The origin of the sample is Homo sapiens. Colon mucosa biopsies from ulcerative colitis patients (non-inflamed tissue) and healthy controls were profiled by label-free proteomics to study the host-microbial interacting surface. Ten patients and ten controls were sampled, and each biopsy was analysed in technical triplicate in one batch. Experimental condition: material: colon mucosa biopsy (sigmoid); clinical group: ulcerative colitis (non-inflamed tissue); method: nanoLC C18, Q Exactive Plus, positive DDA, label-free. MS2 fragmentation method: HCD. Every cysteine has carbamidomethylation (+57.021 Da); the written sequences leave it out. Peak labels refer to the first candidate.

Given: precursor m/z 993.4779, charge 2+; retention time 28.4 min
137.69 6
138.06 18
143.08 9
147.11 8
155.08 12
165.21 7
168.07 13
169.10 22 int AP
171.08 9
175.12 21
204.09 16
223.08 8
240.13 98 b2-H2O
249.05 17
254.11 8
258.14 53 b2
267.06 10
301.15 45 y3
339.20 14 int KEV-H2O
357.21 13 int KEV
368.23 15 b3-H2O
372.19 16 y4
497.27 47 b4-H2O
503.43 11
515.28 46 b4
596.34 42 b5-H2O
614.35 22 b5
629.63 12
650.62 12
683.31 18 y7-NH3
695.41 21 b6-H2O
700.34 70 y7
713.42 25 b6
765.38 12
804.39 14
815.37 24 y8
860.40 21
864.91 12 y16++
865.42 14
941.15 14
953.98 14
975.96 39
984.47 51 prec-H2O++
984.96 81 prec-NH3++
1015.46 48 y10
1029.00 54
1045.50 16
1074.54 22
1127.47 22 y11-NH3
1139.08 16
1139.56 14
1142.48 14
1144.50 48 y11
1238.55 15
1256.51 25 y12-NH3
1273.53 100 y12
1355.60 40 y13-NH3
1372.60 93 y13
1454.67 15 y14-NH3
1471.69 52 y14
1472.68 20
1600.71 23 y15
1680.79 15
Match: EKKEVVEEAEN[+0.9840]GRDAPAN
Match confidence: firm, 99%
Mods: deamidation on N11
Formula: C81H132N24O34
Backbone bonds with an ion: 11 of 17
Protein: Prothymosin alpha (PTMA, P06454)
Organism: Homo sapiens
Precursor neutral mass: 1984.941 Da
Order taken from the database: E1-K2, A9-E10, G12-D14, P16-N18